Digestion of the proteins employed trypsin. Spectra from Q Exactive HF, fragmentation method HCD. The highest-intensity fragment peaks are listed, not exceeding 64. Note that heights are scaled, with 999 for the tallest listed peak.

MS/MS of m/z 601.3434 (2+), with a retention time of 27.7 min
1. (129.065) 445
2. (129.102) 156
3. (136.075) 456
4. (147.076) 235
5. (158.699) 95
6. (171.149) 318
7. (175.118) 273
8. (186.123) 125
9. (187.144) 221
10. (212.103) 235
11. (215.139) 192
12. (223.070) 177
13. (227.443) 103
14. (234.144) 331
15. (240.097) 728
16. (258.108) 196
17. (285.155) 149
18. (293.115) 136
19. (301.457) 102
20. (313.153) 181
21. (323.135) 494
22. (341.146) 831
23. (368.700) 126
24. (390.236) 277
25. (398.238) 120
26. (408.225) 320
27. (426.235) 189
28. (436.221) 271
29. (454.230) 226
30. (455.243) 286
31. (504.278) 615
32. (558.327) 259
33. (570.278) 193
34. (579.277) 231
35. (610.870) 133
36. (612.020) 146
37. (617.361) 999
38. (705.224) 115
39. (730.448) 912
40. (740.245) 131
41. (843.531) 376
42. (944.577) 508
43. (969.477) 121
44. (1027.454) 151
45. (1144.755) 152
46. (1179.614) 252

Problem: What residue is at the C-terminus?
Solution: K, lysine.

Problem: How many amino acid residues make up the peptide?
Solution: Residues: 11.

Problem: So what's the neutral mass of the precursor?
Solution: Taking the proton mass 1.00728 off the m/z and then multiplying by 2 gives 1200.672 Da.

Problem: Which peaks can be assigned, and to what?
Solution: 129.10 = y1-H2O, 187.14 = int. TL-CO, 215.14 = int. TL, 234.14 = y2, 240.10 = b2-H2O, 258.11 = b2, 285.16 = int. ING, 341.15 = b3-H2O, 390.24 = y4, 398.24 = int. IING, 454.23 = b4-H2O, 504.28 = y5, 617.36 = y6, 730.45 = y7, 843.53 = y8, 944.58 = y9

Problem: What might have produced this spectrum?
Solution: EQTLIINGVSK
Chance of being right: 99%

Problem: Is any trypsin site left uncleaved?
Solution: There are none.

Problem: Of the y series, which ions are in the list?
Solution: y2, y4, y5, y6, y7, y8 and y9.